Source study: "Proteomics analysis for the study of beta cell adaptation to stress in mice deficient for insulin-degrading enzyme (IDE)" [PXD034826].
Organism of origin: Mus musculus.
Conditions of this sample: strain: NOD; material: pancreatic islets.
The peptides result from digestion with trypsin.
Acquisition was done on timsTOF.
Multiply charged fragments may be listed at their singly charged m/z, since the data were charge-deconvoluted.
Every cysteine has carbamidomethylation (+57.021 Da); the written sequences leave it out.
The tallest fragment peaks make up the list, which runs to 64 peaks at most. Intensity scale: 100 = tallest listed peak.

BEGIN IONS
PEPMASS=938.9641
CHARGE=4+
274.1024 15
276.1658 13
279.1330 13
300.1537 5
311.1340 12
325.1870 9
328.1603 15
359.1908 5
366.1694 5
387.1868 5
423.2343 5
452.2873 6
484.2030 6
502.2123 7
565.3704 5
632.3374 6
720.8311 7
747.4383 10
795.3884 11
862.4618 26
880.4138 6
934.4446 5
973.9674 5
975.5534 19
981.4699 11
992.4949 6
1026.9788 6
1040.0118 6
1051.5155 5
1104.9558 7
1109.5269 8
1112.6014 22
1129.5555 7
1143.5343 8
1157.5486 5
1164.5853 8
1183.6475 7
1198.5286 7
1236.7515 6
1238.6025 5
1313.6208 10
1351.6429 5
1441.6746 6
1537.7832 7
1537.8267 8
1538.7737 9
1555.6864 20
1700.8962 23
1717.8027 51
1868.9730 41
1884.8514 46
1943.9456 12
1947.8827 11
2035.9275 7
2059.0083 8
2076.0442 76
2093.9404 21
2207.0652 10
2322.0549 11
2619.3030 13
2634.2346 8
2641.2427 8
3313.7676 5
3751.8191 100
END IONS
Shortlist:
#1 GSITSVQAIYVPADDLTDPAPATTFAHLDATTVLSR + a calcium ion in place of two protons (+37.947 Da) (site open), 40%
#2 another sequence or form, 60%
Peak labels: [(1884.85, "b18"), (1868.97, "y18"), (862.46, "y8"), (1700.90, "y16"), (1112.60, "y10"), (1555.69, "b15"), (975.55, "y9"), (2322.05, "b23"), (747.44, "y7"), (2641.24, "b26"), (2634.23, "y25"), (2035.93, "b20-NH3"), (1183.65, "y11"), (992.49, "y19 2+"), (300.15, "internal LDA"), (359.19, "b4"), (934.44, "precursor-H2O 4+")]